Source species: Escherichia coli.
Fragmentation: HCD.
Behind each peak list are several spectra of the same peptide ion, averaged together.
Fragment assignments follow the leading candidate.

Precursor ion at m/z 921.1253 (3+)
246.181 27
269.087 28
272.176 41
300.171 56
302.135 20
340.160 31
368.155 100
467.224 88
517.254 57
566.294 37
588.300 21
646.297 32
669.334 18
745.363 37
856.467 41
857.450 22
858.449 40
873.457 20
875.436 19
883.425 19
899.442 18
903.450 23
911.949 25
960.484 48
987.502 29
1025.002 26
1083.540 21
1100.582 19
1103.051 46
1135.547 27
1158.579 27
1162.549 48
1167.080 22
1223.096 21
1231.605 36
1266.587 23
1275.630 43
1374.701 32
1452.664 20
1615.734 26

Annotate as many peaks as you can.
517.254 = y4, 646.297 = y5 +E, 745.363 = y6 +V, 873.457 = y7 +K, 987.502 = y8 +N, 1100.582 = y9 +I, 875.436 = y14(2+), 960.484 = y16(2+) +GI, 1025.002 = y17(2+) +E, 1103.051 = y19(2+) +GV, 1167.080 = y20(2+) +Q, 1231.605 = y21(2+) +E, 883.425 = y22(3+) +W, 300.171 = b2 +LW, 1158.579 = y20-NH3(2+), 1223.096 = y21-NH3(2+), 272.176 = a2

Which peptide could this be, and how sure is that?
{"LWEQGVEGIEKYNDINKVEPMNR": "very strong"}